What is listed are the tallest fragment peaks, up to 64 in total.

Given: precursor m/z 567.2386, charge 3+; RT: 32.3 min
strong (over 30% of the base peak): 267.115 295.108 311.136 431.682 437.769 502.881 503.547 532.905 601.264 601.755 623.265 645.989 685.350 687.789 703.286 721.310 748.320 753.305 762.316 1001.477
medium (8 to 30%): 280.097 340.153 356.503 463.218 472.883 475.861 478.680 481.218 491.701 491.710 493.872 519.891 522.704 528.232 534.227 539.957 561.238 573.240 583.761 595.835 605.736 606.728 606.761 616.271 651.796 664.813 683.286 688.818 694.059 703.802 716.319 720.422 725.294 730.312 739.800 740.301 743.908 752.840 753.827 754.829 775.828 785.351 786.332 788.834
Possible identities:
#1 MYFLTAHHC(cam)GM(ox)GTAS, 0.40
Annotation: 267.115 a2+; 295.108 b2+; 522.704 y10++; 561.238 prec-H2O+++; 683.286 b11++; 753.305 b13-H2O++; 762.316 b13++; 775.828 y14-H2O++; 788.834 b14-H2O++; 1001.477 b8+

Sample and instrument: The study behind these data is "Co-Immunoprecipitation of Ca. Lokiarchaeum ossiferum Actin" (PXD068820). The sample originates from Candidatus Lokiarchaeum ossiferum. The sample: material: formaldehyde-crosslinked cell lysate; treatment: anti-Lokiactin antibody pull-down; extract: immunoprecipitation, on-bead digest. Digestion enzyme: trypsin. The instrument was timsTOF HT.